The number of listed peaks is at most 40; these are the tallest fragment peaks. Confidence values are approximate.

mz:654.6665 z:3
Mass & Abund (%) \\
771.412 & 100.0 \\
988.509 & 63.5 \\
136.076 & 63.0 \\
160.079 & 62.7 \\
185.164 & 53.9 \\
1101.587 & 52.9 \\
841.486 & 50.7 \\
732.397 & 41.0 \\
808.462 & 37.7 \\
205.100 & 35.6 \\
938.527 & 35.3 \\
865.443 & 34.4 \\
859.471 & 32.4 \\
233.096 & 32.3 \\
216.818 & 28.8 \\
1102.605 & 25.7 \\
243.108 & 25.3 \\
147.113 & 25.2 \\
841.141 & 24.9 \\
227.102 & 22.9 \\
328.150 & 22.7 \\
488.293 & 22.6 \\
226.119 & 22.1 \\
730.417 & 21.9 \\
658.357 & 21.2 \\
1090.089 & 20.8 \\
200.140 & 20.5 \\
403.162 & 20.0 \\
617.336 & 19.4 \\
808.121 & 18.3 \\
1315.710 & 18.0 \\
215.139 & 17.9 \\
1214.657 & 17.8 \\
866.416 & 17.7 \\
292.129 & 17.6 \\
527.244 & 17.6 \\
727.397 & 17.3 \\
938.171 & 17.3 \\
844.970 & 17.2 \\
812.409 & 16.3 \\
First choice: MTSTPETLLEEIEAKNR
Estimated probability: 99%
Chemical formula: C82H140N22O31S | Calculated mass: 1960.9776 Da | Error: +0.1 ppm | Explained intensity: 48% | Bonds covered: 10 of 16 | Order taken from the database: M1-T2, S3-T4, P5-E6, A14-R17
Assigned peaks:
- y4, 488.293
- y5, 617.336
- y6, 730.417
- y7, 859.471
- y8, 988.509
- y9, 1101.587
- y10, 1214.657
- y11, 1315.710
- y11^2, 658.357
- y13^2, 771.412
- y15^2, 865.443
- b2, 233.096
- b4-H2O, 403.162
- a2, 205.100
- a3, 292.129
- internal-AK, 200.140
- internal-TL, 215.139
- internal-PE, 227.102
- internal-TPE, 328.150

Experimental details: Sample species: Mus musculus. Conditions of this sample: strain: NRAS-mutated mouse melanoma cells; material: cultured melanoma cells; medium: HAM F-12 with 10% fetal bovine serum; extract: anti-ARAF immunoprecipitation, on-bead tryptic digest. Protease used: trypsin. Setup: Q Exactive HF-X, HCD.